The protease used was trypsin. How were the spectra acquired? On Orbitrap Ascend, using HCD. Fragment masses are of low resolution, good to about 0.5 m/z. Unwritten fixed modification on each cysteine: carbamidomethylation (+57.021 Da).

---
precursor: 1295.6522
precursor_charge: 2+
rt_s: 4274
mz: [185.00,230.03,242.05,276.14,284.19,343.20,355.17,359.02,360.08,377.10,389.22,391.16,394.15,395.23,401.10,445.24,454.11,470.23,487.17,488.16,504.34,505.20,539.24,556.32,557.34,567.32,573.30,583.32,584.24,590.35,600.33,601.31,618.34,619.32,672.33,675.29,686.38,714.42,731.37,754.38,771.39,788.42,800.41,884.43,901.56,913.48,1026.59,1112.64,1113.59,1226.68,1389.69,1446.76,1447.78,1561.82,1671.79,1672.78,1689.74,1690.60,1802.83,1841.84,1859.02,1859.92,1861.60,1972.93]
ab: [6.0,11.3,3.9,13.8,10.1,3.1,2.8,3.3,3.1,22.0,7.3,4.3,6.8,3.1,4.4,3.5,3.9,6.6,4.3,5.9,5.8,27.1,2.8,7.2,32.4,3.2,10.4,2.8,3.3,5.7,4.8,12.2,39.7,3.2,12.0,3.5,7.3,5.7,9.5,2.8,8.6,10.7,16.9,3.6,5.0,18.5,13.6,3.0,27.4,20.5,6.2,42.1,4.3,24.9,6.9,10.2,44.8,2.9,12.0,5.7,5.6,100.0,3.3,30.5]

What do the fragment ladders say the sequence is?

The precursor sits at m/z 1295.6522 with charge 2+, so the neutral mass is 2589.290 Da.

y ladder, read from the C-terminal end, beginning with water plus a proton (19.018):
y(n) 185.00: +165.98 = a stretch that the mass alone does not identify
y(n) 284.19: +99.19 = V
y(n) 470.23: +186.04 = a gap (could be W, or A + D, or E + G, or S + V, in either order)
y(n) 557.34: +87.11 = S
y(n) 672.33: +114.99 = D
y(n) 800.41: +128.08 = K/Q
y(n) 913.48: +113.07 = L/I
y(n) 1026.59: +113.11 = L/I
y(n) 1113.59: +87.00 = S
y(n) 1226.68: +113.09 = L/I
y(n) 1389.69: +163.01 = Y
y(n) 1446.76: +57.07 = G
y(n) 1561.82: +115.06 = D
y(n) 1689.74: +127.92 = K/Q
y(n) 1802.83: +113.09 = L/I
y(n) 1859.92: +57.09 = G
y(n) 1972.93: +113.01 = L/I
Mass difference, last y ion to MH+: 617.37 = a stretch that the mass alone does not identify

Take a proton (1.007) as the start and read the b series from the N-terminus:
b2 230.03: +229.02 = a gap (could be D + N, or K/Q + T, in either order)
b3 377.10: +147.07 = F
b4 505.20: +128.10 = K/Q
b5 618.34: +113.14 = L/I
b6 731.37: +113.03 = L/I
b7 788.42: +57.05 = G
b8 901.56: +113.14 = L/I

That gives (229.02 Da)F(K/Q)LLGL(K/Q)DGYLSLL(K/Q)DS(186.04 Da)V(165.98 Da); these steps do not settle the rest. L = Leu or Ile.

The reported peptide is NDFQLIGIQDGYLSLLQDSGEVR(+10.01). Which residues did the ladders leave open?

ND weighs 229.070, for the gap of 229.02.
GE weighs 186.064, for the gap of 186.04.
R(+10.01) weighs 166.109, for the gap of 165.98.
Its calculated mass is 2589.295 Da, and the precursor gives 2589.290.

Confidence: almost certain, 99%
Matched peaks: 185.00 -> y1; 284.19 -> y2; 470.23 -> y4; 557.34 -> y5; 672.33 -> y6; 800.41 -> y7; 913.48 -> y8; 1026.59 -> y9; 1113.59 -> y10; 1226.68 -> y11; 1389.69 -> y12; 1446.76 -> y13; 1561.82 -> y14; 1689.74 -> y15; 1802.83 -> y16; 1859.92 -> y17; 1972.93 -> y18; 230.03 -> b2; 377.10 -> b3; 505.20 -> b4; 618.34 -> b5; 731.37 -> b6; 788.42 -> b7; 901.56 -> b8; 539.24 -> y5-H2O; 686.38 -> y12-H2O(2+); 1671.79 -> y15-H2O; 1672.78 -> y15-NH3; 1841.84 -> y17-H2O; 359.02 -> b3-H2O; 487.17 -> b4-H2O; 488.16 -> b4-NH3; 600.33 -> b5-H2O; 601.31 -> b5-NH3; 714.42 -> b6-NH3; 771.39 -> b7-NH3; 884.43 -> b8-NH3; 590.35 -> a5; 619.32 -> b5 iso1; 1447.78 -> y13 iso1; 1690.60 -> y15 iso1